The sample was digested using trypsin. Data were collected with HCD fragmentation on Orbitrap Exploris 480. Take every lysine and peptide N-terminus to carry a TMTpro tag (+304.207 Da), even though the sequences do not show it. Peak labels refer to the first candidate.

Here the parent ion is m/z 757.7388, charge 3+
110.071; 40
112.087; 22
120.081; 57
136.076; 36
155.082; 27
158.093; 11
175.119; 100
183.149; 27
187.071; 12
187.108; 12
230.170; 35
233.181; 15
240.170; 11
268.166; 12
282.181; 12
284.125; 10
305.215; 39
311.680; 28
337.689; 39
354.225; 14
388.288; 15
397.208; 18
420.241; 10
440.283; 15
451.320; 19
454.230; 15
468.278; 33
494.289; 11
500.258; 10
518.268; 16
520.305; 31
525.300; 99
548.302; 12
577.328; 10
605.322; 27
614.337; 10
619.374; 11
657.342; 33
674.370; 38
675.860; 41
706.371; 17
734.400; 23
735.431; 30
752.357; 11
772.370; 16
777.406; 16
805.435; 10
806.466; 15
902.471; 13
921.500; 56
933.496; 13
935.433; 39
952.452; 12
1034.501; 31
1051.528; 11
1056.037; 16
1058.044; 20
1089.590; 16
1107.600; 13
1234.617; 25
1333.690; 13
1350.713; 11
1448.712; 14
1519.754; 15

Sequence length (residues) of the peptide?
A total of 17 residues.

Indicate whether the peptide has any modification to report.
No, none.

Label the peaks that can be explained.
{"112.087": "immonium R-17", "136.076": "immonium Y", "155.082": "int. GP", "158.093": "y1-17", "175.119": "y1", "187.071": "int. AD", "187.108": "int. VS", "268.166": "int. GPI", "282.181": "int. PIA", "305.215": "whole tag", "337.689": "y5(2+)", "397.208": "int. PIAD", "440.283": "a1", "468.278": "b1", "500.258": "int. QQSR", "525.300": "b2", "657.342": "y5-17", "674.370": "y5", "675.860": "y11(2+)", "735.431": "b4", "772.370": "y6-17", "806.466": "b5", "902.471": "y16(2+)", "921.500": "b6", "935.433": "y7-17", "952.452": "y7", "1034.501": "y8-17", "1051.528": "y8", "1089.590": "b8-18", "1107.600": "b8", "1234.617": "y10-17", "1333.690": "y11-17", "1350.713": "y11", "1448.712": "y12-17", "1519.754": "y13-17"}

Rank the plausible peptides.
1. YGPIADVSIVYDQQSRR	very strong, 99%

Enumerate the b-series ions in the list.
b1, b2, b4, b5, b6 and b8.

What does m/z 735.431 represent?
The peak at m/z 735.431 belongs to b4, i.e. the first 4 residues (YGPI), charge 1+.